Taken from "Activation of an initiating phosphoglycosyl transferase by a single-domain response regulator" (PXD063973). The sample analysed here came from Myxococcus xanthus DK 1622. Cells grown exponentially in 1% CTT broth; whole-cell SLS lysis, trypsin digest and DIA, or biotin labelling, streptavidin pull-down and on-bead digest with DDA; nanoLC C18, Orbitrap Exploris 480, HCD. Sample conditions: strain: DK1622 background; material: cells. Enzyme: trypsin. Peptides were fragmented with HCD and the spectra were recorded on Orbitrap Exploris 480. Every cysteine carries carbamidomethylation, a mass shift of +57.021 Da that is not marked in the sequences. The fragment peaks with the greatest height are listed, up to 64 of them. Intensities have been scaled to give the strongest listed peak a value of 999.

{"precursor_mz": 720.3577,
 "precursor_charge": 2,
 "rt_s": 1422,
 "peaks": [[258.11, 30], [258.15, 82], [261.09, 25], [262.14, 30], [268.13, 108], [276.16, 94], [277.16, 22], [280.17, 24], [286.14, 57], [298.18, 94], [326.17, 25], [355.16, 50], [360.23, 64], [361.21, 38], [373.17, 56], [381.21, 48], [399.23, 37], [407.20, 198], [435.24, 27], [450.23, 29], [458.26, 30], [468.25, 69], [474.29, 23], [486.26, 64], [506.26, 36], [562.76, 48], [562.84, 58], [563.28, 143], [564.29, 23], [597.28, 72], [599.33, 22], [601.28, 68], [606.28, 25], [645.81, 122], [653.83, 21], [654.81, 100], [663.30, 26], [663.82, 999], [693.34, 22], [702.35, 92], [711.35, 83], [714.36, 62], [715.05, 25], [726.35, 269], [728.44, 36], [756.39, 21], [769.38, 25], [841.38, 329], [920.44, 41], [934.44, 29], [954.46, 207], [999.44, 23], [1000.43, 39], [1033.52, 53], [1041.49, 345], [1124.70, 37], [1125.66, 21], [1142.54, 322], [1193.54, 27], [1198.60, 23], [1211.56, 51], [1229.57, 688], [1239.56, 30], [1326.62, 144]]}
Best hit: LPSTSIDYGVMEK
P(correct): 99%
Close rivals: none found
Modifications: none | Elemental formula: C63H102N14O22S | Theoretical neutral mass: 1438.7014 Da | Precursor error: -0.4 ppm | Intensity explained: 78%
Peak labels: {"y2": 276.16, "y3": 407.20, "y4": 506.26, "y6": 726.35, "y7": 841.38, "y8": 954.46, "y9": 1041.49, "y10": 1142.54, "y11": 1229.57, "y12": 1326.62, "y12^2+": 663.82, "b3": 298.18, "b5": 486.26, "b7": 714.36, "b9": 934.44, "b10": 1033.52, "y2-18": 258.15, "y10-18^2+": 562.76, "y11-18": 1211.56, "y11-18^2+": 606.28, "y12-18^2+": 654.81, "b3-18": 280.17, "b4-18": 381.21, "b5-18": 468.25, "a5": 458.26, "precursor-18^2+": 711.35, "int ME": 261.09, "int PST-18": 268.13, "int PST": 286.14, "int PSTS": 373.17, "int PSTSID": 601.28}